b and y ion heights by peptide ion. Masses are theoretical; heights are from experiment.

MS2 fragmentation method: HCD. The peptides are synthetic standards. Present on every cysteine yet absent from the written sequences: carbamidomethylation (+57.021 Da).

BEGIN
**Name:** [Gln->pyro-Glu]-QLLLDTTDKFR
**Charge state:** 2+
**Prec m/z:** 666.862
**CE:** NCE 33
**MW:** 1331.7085
| m/e | RA | label |
| :--- | :--- | :--- |
| 175.119 | 10 | y1+ |
| 225.123 | 3 | b2+ |
| 322.187 | 10 | y2+ |
| 333.682 | 2 | y5++ |
| 338.207 | 37 | b3+ |
| 384.206 | 17 | y6++ |
| 441.719 | 18 | y7++ |
| 450.282 | 31 | y3+ |
| 451.292 | 11 | b4+ |
| 498.261 | 29 | y8++ |
| 554.803 | 11 | y9++ |
| 565.309 | 13 | y4+ |
| 566.318 | 5 | b5+ |
| 666.357 | 27 | y5+ |
| 667.366 | 48 | b6+ |
| 767.405 | 53 | y6+ |
| 768.414 | 15 | b7+ |
| 882.432 | 100 | y7+ |
| 883.441 | 31 | b8+ |
| 995.516 | 38 | y8+ |
| 1108.600 | 3 | y9+ |
| 1158.604 | 1 | b10+ |
END

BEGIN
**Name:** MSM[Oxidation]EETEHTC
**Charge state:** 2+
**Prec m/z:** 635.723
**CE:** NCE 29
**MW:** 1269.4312
| m/e | RA | label |
| :--- | :--- | :--- |
| 179.048 | 20 | y1+ |
| 219.080 | 25 | b2+ |
| 280.096 | 30 | y2+ |
| 366.115 | 15 | b3+ |
| 417.155 | 35 | y3+ |
| 495.158 | 12 | b4+ |
| 496.178 | 5 | b8++ |
| 526.687 | 47 | y8++ |
| 546.198 | 13 | y4+ |
| 546.702 | 5 | b9++ |
| 570.203 | 37 | y9++ |
| 624.200 | 4 | b5+ |
| 647.245 | 57 | y5+ |
| 776.288 | 54 | y6+ |
| 905.331 | 100 | y7+ |
| 991.350 | 5 | b8+ |
| 1052.366 | 40 | y8+ |
| 1092.397 | 5 | b9+ |
| 1139.398 | 44 | y9+ |
END

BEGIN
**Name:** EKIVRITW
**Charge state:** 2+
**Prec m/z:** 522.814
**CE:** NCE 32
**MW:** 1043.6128
| m/e | RA | label |
| :--- | :--- | :--- |
| 205.097 | 32 | y1+ |
| 258.145 | 5 | b2+ |
| 306.145 | 11 | y2+ |
| 371.229 | 11 | b3+ |
| 458.292 | 10 | y7++ |
| 575.330 | 29 | y4+ |
| 626.398 | 4 | b5+ |
| 674.398 | 61 | y5+ |
| 739.482 | 3 | b6+ |
| 787.482 | 100 | y6+ |
| 840.530 | 7 | b7+ |
END

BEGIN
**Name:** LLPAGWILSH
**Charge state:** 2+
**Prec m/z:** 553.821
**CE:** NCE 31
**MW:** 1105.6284
| m/e | RA | label |
| :--- | :--- | :--- |
| 156.077 | 7 | y1+ |
| 227.175 | 8 | b2+ |
| 243.109 | 7 | y2+ |
| 356.193 | 6 | y3+ |
| 440.737 | 100 | y8++ |
| 469.277 | 5 | y4+ |
| 497.279 | 3 | y9++ |
| 638.366 | 3 | b6+ |
| 655.356 | 2 | y5+ |
| 712.378 | 12 | y6+ |
| 783.415 | 8 | y7+ |
| 880.468 | 17 | y8+ |
END

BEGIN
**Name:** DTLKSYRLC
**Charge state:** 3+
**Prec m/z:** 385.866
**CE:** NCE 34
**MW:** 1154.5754
| m/e | RA | label |
| :--- | :--- | :--- |
| 179.048 | 47 | y1+ |
| 217.082 | 14 | b2+ |
| 292.133 | 9 | y2+ |
| 413.716 | 33 | y6++ |
| 432.732 | 6 | b7++ |
| 448.234 | 20 | y3+ |
| 458.261 | 2 | b4+ |
| 470.258 | 7 | y7++ |
| 489.274 | 2 | b8++ |
| 520.781 | 2 | y8++ |
| 545.293 | 1 | b5+ |
| 611.297 | 22 | y4+ |
| 698.329 | 100 | y5+ |
| 826.424 | 17 | y6+ |
END

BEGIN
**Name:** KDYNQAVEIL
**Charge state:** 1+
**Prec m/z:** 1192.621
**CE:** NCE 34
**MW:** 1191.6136
| m/e | RA | label |
| :--- | :--- | :--- |
| 132.102 | 2 | y1+ |
| 244.129 | 30 | b2+ |
| 245.186 | 4 | y2+ |
| 407.193 | 32 | b3+ |
| 521.235 | 31 | b4+ |
| 649.294 | 54 | b5+ |
| 720.331 | 99 | b6+ |
| 819.400 | 100 | b7+ |
| 948.442 | 100 | b8+ |
| 1061.526 | 52 | b9+ |
END

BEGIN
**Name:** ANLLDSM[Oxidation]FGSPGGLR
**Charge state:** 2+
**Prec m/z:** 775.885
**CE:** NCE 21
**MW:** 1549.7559
| m/e | RA | label |
| :--- | :--- | :--- |
| 175.119 | 10 | y1+ |
| 186.087 | 35 | b2+ |
| 288.203 | 3 | y2+ |
| 299.171 | 77 | b3+ |
| 345.224 | 6 | y3+ |
| 402.246 | 3 | y4+ |
| 412.255 | 27 | b4+ |
| 499.299 | 100 | y5+ |
| 512.748 | 3 | y10++ |
| 527.282 | 19 | b5+ |
| 570.261 | 3 | y11++ |
| 586.331 | 28 | y6+ |
| 614.314 | 5 | b6+ |
| 626.803 | 18 | y12++ |
| 643.352 | 54 | y7+ |
| 683.345 | 31 | y13++ |
| 740.367 | 3 | y14++ |
| 761.350 | 13 | b7+ |
| 790.421 | 40 | y8+ |
| 908.418 | 12 | b8+ |
| 937.456 | 18 | y9+ |
| 965.440 | 8 | b9+ |
| 1024.488 | 43 | y10+ |
| 1052.472 | 29 | b10+ |
| 1139.515 | 84 | y11+ |
| 1206.546 | 2 | b12+ |
| 1252.599 | 29 | y12+ |
| 1365.683 | 3 | y13+ |
| 1376.651 | 4 | b14+ |
END

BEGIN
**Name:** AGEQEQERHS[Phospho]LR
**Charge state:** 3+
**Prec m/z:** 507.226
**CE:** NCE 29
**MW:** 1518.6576
| m/e | RA | label |
| :--- | :--- | :--- |
| 129.066 | 49 | b2+ |
| 175.119 | 14 | y1+ |
| 258.108 | 21 | b3+ |
| 288.203 | 26 | y2+ |
| 374.684 | 6 | y5++ |
| 439.206 | 8 | y6++ |
| 503.235 | 19 | y7++ |
| 567.756 | 49 | y8++ |
| 631.786 | 43 | y9++ |
| 696.307 | 27 | y10++ |
| 724.818 | 100 | y11++ |
END

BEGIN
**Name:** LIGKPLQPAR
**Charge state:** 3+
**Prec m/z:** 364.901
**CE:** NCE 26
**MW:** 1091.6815
| m/e | RA | label |
| :--- | :--- | :--- |
| 172.108 | 2 | y3++ |
| 175.119 | 5 | y1+ |
| 227.175 | 7 | b2+ |
| 246.156 | 1 | y2+ |
| 341.206 | 58 | y6++ |
| 343.209 | 32 | y3+ |
| 405.253 | 7 | y7++ |
| 433.764 | 33 | y8++ |
| 471.267 | 13 | y4+ |
| 490.306 | 25 | y9++ |
| 584.352 | 8 | y5+ |
| 681.404 | 100 | y6+ |
| 866.521 | 1 | y8+ |
END

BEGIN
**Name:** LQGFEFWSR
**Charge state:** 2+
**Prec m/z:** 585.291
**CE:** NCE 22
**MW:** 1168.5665
| m/e | RA | label |
| :--- | :--- | :--- |
| 175.119 | 2 | y1+ |
| 242.150 | 81 | b2+ |
| 262.151 | 7 | y2+ |
| 299.171 | 9 | b3+ |
| 446.240 | 4 | b4+ |
| 448.230 | 8 | y3+ |
| 528.749 | 24 | y8++ |
| 575.282 | 3 | b5+ |
| 595.299 | 12 | y4+ |
| 722.351 | 1 | b6+ |
| 724.341 | 13 | y5+ |
| 871.410 | 7 | y6+ |
| 928.431 | 100 | y7+ |
| 1056.490 | 2 | y8+ |
END

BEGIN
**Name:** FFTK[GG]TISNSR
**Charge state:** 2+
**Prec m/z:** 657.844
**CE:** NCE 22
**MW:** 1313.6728
| m/e | RA | label |
| :--- | :--- | :--- |
| 175.119 | 5 | y1+ |
| 262.151 | 6 | y2+ |
| 295.144 | 17 | b2+ |
| 376.194 | 10 | y3+ |
| 396.192 | 7 | b3+ |
| 460.251 | 13 | y7++ |
| 463.226 | 38 | y4+ |
| 510.775 | 100 | y8++ |
| 576.310 | 18 | y5+ |
| 584.309 | 25 | y9++ |
| 638.330 | 19 | b4+ |
| 677.358 | 51 | y6+ |
| 739.377 | 10 | b5+ |
| 852.461 | 13 | b6+ |
| 919.496 | 21 | y7+ |
| 939.493 | 7 | b7+ |
| 1020.543 | 45 | y8+ |
| 1053.536 | 5 | b8+ |
END

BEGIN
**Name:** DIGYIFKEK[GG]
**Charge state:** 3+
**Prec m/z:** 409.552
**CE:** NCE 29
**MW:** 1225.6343
| m/e | RA | label |
| :--- | :--- | :--- |
| 229.118 | 20 | b2+ |
| 261.156 | 18 | y1+ |
| 286.140 | 8 | b3+ |
| 389.727 | 6 | y5++ |
| 390.198 | 18 | y2+ |
| 449.203 | 2 | b4+ |
| 471.258 | 3 | y6++ |
| 518.293 | 53 | y3+ |
| 665.362 | 100 | y4+ |
| 778.446 | 37 | y5+ |
| 941.509 | 2 | y6+ |
END

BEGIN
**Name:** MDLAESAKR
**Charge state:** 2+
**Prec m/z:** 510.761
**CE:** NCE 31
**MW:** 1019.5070
| m/e | RA | label |
| :--- | :--- | :--- |
| 175.119 | 19 | y1+ |
| 247.075 | 65 | b2+ |
| 303.214 | 6 | y2+ |
| 331.185 | 8 | y6++ |
| 360.159 | 29 | b3+ |
| 374.251 | 3 | y3+ |
| 387.727 | 45 | y7++ |
| 431.196 | 5 | b4+ |
| 445.241 | 22 | y8++ |
| 461.283 | 41 | y4+ |
| 590.326 | 69 | y5+ |
| 661.363 | 100 | y6+ |
| 774.447 | 48 | y7+ |
| 889.474 | 50 | y8+ |
END